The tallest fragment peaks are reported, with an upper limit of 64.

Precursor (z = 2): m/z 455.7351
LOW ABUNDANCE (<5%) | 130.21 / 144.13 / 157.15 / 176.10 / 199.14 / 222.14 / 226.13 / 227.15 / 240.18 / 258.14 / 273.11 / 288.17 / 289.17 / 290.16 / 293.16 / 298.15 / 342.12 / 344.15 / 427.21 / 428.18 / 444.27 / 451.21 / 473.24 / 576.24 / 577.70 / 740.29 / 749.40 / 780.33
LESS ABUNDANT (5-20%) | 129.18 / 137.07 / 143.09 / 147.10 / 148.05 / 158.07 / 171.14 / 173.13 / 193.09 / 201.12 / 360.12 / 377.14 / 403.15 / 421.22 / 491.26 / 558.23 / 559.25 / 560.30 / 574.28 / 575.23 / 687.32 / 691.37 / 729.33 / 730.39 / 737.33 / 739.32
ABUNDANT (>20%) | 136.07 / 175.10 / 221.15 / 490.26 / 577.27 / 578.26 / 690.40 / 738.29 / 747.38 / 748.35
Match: YGLSLSDR
Match confidence: near certain
Formula: C39H63N11O14
Monoisotopic mass: 909.4556 Da
Mass error: +0.1 ppm
Matched intensity: 55%
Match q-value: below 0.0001
Protein: Aminotransferase (Tery_3688, Q10YC5)
Organism: Trichodesmium erythraeum
Precursor neutral mass: 909.456 Da
Order not fixed by the main ion series: none
Ion assignments:
157.15	y1-H2O
158.07	y1-NH3
175.10	y1
193.09	a2
221.15	b2
273.11	y2-NH3
289.17	y5 2+
290.16	y2
360.12	y3-NH3
377.14	y3
403.15	b4-H2O
421.22	b4
473.24	y4-NH3
490.26	y4
491.26	y4 13C
559.25	y5-H2O
577.27	y5
690.40	y6
691.37	y6 13C
729.33	y7-H2O
747.38	y7
748.35	y7 13C

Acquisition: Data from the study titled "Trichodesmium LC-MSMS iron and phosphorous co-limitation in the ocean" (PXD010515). The biological material was derived from Trichodesmium erythraeum IMS101. Conditions of this sample: strain: IMS101. The sample was digested using trypsin. Spectrometer: Orbitrap Fusion. Fragment masses are of low resolution, good to about 0.5 m/z.